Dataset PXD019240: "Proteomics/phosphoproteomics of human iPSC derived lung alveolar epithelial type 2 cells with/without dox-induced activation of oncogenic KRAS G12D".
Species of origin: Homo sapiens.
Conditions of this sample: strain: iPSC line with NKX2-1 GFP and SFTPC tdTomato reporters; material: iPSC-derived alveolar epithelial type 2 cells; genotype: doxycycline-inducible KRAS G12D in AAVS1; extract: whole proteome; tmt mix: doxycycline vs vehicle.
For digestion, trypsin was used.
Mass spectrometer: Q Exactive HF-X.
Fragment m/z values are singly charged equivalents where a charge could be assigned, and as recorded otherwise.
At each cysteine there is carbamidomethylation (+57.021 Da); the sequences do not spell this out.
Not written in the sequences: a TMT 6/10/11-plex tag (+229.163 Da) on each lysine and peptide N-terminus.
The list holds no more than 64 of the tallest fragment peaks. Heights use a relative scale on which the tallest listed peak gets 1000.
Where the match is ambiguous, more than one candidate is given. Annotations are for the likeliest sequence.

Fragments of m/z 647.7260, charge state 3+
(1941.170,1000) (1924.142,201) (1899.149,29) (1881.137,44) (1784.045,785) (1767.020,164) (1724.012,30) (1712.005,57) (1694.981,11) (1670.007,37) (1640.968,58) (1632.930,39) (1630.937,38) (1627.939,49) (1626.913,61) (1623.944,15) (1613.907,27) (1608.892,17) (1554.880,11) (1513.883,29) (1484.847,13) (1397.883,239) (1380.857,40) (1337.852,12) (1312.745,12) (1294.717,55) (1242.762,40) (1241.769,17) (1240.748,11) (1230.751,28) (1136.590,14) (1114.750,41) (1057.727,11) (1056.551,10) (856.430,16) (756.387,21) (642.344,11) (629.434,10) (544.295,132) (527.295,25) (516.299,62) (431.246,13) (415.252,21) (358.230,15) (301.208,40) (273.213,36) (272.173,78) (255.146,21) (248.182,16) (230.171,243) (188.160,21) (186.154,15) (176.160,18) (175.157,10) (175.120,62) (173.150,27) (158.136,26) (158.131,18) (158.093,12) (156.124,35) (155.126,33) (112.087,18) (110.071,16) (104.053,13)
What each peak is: 112.087: imm(R-NH3); 158.093: y1-NH3; 175.120: y1; 230.171: intact tag; 255.146: y2-NH3; 272.173: y2; 273.213: a1; 301.208: b1; 358.230: b2; 415.252: b3; 516.299: a4; 544.295: b4; 629.434: y3; 1057.727: y5; 1114.750: y6; 1312.745: b9; 1380.857: y8-NH3; 1397.883: y8; 1623.944: y11-NH3; 1640.968: y11; 1670.007: b10; 1941.170: precursor
Top candidate: AGGEPWGAKKPR
Est. probability: 0.99
Precursor mass error: -0.1 ppm
Matched intensity: 51%
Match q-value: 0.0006
Protein: Cell cycle and apoptosis regulator protein 2 (CCAR2, Q8N163)